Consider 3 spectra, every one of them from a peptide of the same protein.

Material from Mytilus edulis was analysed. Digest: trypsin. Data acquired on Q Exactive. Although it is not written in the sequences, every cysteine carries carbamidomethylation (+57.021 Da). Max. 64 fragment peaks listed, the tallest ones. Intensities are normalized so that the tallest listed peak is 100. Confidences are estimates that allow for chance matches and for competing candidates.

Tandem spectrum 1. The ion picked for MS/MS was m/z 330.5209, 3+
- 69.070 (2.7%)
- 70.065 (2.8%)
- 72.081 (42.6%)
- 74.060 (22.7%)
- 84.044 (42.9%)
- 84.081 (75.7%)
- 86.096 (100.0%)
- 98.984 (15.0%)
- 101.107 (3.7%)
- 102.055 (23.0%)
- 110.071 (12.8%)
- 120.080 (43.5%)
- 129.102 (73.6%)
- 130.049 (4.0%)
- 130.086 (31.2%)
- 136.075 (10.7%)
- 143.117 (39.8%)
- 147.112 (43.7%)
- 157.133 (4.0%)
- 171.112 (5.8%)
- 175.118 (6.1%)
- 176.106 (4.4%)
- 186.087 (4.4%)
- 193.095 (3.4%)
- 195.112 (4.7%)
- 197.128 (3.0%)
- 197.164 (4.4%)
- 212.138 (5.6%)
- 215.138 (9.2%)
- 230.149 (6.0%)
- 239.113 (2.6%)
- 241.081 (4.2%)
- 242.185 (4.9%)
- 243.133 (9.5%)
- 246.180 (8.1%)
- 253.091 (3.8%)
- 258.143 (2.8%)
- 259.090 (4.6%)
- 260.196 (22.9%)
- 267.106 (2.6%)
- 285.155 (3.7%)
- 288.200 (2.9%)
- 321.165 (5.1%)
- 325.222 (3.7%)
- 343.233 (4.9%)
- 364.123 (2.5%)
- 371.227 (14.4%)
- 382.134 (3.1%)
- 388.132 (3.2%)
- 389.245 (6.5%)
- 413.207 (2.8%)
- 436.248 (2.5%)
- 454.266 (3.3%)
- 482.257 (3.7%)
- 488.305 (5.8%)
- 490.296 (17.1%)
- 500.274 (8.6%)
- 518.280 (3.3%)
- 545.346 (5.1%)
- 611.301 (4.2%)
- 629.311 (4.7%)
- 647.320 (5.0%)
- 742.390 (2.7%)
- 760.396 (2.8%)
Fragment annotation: y1++ = 74.060; E-H2O immonium = 84.044; K-NH3 immonium = 84.081; L/I immonium = 86.096; K immonium = 101.107; E immonium = 102.055; y1-H2O = 129.102; y1-NH3 = 130.086; y1 = 147.112; b2-H2O = 212.138; b2 = 230.149; y2-H2O = 242.185; y2 = 260.196; b3-H2O = 325.222; b3 = 343.233; y3-H2O = 371.227; internal EEE = 388.132; b4-H2O = 454.266; y4-H2O = 500.274; y4 = 518.280; y5-H2O = 629.311; y5 = 647.320; y6-H2O = 742.390; y6 = 760.396
Likeliest peptide: TKIEEELK, very high

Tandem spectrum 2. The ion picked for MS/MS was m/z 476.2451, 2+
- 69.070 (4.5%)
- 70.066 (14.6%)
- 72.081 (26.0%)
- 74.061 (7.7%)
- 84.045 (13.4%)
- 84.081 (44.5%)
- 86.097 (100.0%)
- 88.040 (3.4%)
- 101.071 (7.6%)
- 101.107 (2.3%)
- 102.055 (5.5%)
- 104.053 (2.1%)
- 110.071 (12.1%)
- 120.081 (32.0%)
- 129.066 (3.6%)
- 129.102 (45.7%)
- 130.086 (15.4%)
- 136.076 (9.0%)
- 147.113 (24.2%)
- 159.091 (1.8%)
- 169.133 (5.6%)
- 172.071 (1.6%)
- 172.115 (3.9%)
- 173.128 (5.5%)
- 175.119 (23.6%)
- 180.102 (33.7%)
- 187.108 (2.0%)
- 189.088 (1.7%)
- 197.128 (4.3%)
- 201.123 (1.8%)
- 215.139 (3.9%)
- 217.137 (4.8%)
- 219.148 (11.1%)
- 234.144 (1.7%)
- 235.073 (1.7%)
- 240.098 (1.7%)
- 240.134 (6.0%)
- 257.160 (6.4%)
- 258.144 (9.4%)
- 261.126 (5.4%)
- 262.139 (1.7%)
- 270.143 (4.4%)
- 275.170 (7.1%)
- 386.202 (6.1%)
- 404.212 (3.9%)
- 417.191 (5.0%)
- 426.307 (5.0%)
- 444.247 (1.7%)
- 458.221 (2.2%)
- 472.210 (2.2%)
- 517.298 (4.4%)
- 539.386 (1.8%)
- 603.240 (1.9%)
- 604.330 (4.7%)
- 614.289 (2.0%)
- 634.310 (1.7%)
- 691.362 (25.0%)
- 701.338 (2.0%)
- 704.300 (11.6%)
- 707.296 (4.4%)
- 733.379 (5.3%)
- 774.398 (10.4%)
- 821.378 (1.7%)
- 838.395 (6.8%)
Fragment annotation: E-H2O immonium = 84.045; K-NH3 immonium = 84.081; L/I immonium = 86.097; Q immonium = 101.071; K immonium = 101.107; E immonium = 102.055; M immonium = 104.053; y1-H2O = 129.102; y1-NH3 = 130.086; y1 = 147.113; b2-CH4SO = 197.128; y2-H2O = 257.160; y2-NH3 = 258.144; b2 = 261.126; y2 = 275.170; y3-H2O = 386.202; y3 = 404.212; precursor-CH4SO++ = 444.247; internal SLEQ = 458.221; y4 = 517.298; y5 = 604.330; y6 = 691.362; y7-CH4SO = 774.398; y7 = 838.395
Likeliest peptide: IM(ox)SSLEQK, very high

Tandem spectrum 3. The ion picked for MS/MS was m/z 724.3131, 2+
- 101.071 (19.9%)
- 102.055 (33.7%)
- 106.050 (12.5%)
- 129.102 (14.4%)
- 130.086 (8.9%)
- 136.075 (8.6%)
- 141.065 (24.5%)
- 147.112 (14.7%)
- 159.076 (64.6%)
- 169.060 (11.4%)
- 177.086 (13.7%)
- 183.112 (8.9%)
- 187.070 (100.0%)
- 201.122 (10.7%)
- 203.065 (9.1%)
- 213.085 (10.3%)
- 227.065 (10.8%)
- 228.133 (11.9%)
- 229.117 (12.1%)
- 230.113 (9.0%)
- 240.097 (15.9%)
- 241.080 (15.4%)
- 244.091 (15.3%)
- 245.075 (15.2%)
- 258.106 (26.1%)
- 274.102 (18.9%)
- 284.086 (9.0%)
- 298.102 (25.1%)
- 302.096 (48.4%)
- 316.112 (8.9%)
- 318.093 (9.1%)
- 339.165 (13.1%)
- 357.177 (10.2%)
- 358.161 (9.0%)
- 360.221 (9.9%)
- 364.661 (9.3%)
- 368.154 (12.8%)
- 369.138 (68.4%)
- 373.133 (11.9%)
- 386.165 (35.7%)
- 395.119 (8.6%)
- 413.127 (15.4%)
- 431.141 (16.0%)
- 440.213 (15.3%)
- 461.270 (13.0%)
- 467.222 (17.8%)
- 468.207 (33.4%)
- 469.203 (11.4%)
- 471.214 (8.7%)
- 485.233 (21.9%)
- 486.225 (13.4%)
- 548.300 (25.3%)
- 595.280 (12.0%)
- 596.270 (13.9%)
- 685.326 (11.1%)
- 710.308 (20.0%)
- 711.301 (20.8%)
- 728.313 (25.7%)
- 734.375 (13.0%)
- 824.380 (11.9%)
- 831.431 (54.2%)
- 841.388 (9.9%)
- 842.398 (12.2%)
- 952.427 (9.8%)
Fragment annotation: a1 = 101.071; E immonium = 102.055; y1 = 106.050; y2-H2O = 159.076; internal EG-H2O = 169.060; y2 = 177.086; internal EG = 187.070; internal DL-CO = 201.122; internal ED-H2O = 227.065; internal QV = 228.133; internal DL = 229.117; a2 = 230.113; b2-H2O = 240.097; b2-NH3 = 241.080; internal QD = 244.091; internal ED = 245.075; b2 = 258.106; y3-H2O = 274.102; internal GED-H2O = 284.086; internal EGE-H2O = 298.102; internal GED = 302.096; internal EGE = 316.112; internal EQV-H2O = 339.165; internal EQV = 357.177; internal DLE = 358.161; b3-H2O = 368.154; b3-NH3 = 369.138; internal GEDA = 373.133; b3 = 386.165; internal EGED = 431.141; b4-H2O = 467.222; b4-NH3 = 468.207; internal QVQD = 471.214; b4 = 485.233; b5-H2O = 595.280; b5-NH3 = 596.270; b6-H2O = 710.308; b6-NH3 = 711.301; b6 = 728.313; b7-NH3 = 824.380; b7 = 841.388; b8-H2O = 952.427
Likeliest peptide: QEQVQDLEGEDAS, very high

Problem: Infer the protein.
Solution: 14-3-3 protein epsilon (MEDL_53474, A0A8S3UF93).

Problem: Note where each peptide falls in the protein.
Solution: IMSSLEQK (62-69), TKIEEELK (87-94), QEQVQDLEGEDAS (244-256).

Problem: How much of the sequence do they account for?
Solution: 29 of its 256 residues (11%).